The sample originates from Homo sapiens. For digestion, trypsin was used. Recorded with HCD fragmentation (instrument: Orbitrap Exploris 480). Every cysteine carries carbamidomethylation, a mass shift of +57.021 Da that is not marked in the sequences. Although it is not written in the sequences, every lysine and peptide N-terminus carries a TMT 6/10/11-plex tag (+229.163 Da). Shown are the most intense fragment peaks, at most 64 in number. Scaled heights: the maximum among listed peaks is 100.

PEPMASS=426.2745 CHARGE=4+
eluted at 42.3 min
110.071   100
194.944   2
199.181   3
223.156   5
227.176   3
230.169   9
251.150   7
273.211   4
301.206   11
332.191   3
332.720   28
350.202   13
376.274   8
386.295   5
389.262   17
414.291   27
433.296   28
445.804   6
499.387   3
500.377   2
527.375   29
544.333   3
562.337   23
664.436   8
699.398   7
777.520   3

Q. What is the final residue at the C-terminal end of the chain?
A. That is lysine (K).

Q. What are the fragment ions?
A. 376.274 -> y1 +K | 433.296 -> y2 +G | 562.337 -> y3 +E | 699.398 -> y4 +H | 350.202 -> y4(2+) | 301.206 -> b1 +A | 414.291 -> b2 +L | 527.375 -> b3 +L | 664.436 -> b4 +H | 332.720 -> b4(2+) | 777.520 -> b5 +L | 389.262 -> b5(2+) | 445.804 -> b6(2+) +L | 544.333 -> y3-18 | 273.211 -> a1 | 386.295 -> a2 | 199.181 -> internal LL-28 | 223.156 -> internal LH-28 | 227.176 -> internal LL | 251.150 -> internal LH | 110.071 -> Imm-H | 230.169 -> tag ion

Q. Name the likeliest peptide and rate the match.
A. ALLHLLLHEGK - 0.99